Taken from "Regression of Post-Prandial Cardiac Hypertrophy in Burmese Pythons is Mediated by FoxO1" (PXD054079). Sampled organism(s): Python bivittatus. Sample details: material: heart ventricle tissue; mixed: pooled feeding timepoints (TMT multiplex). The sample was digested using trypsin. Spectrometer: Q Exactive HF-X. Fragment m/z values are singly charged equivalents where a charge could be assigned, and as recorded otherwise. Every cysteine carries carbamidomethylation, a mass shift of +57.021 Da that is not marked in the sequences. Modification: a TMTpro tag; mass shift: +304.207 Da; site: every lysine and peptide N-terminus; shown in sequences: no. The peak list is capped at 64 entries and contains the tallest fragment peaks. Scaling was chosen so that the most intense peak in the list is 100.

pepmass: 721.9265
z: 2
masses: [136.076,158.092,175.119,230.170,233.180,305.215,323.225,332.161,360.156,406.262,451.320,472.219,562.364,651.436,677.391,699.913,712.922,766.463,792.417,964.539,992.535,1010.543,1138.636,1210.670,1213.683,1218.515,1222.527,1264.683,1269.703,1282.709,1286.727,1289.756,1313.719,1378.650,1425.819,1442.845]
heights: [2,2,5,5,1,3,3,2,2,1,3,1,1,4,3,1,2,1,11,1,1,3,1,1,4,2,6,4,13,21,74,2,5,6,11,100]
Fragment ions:
- 451.320: y1
- 651.436: y3
- 766.463: y4
- 406.262: b1
- 562.364: b2
- 677.391: b3
- 792.417: b4
- 992.535: b6
- 964.539: a6
- 712.922: parent-18(2+)
- 1442.845: parent
- 305.215: cleaved tag
Candidate: TRDDSLK - 90%
Mods: only the fixed ones; Mass error: -0.1 ppm; Matched intensity: 42%; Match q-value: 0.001; From protein: Uncharacterized serine/threonine-protein kinase SBK3-like (LOC103059228, A0A9F2WGW6); Protein positions: 359-365; Taxon: Python bivittatus; Order not fixed by the main ion series: S5-L6